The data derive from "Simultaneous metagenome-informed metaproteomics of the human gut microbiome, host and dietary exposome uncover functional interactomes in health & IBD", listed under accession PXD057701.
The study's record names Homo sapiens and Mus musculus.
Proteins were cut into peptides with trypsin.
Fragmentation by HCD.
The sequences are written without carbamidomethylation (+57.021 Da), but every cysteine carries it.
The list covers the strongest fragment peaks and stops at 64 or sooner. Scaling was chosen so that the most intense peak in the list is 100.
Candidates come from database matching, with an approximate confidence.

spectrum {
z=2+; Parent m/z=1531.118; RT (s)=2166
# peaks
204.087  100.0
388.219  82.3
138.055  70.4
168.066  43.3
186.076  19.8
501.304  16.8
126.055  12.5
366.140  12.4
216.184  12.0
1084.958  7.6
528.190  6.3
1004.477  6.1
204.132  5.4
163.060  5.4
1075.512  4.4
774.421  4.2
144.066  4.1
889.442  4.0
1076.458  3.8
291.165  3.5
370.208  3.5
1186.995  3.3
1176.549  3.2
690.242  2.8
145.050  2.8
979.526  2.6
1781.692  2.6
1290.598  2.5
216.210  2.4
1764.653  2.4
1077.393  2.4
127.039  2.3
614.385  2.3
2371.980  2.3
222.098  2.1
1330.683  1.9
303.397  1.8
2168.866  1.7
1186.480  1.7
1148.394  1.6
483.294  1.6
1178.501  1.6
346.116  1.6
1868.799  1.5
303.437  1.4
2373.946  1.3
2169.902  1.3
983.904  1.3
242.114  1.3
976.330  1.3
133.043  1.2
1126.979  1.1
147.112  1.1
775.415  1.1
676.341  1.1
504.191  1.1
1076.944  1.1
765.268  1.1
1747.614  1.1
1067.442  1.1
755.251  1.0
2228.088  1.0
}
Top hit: GQCGTCTN(+892.32)NTADDCILPSGK, probability 90%
PTMs: an N-glycan of composition HexNAc2Hex3 on N8; Matched intensity: 86%; Cleavages seen: 15 of 19; Neutral mass: 3060.221 Da; Order not shown by the fragments: G1-C3, G4-T5, C6-T7
Fragment annotation: 147.112 y_1 +K, 204.132 y_2 +G, 291.165 y_3 +S, 388.219 y_4 +P, 501.304 y_5 +L, 614.385 y_6 +I, 774.421 y_7 +C, 889.442 y_8 +D, 1004.477 y_9 +D, 1075.512 y_10 +A, 1176.549 y_11 +T, 1290.598 y_12 +N, 346.116 b_3 +GQC, 504.191 b_5 +GT, 765.268 b_7 +CT, 1781.692 b_16, 370.208 y_4-H2O, 483.294 y_5-H2O, 983.904 y_18-NH3++, 976.330 b_9-NH3, 1077.393 b_10-NH3, 1148.394 b_11-NH3, 1764.653 b_16-NH3, 138.055 oxonium HexNAc fragment, 144.066 oxonium HexNAc fragment, 168.066 oxonium HexNAc-2H2O, 186.076 oxonium HexNAc-H2O, 204.087 oxonium HexNAc, 366.140 oxonium HexHexNAc, 528.190 oxonium Hex2HexNAc, 1084.958 Y0++, 1186.480 Y1++, 2168.866 Y0, 2371.980 Y1, 242.114 int PSG, 133.043 C(cam) immonium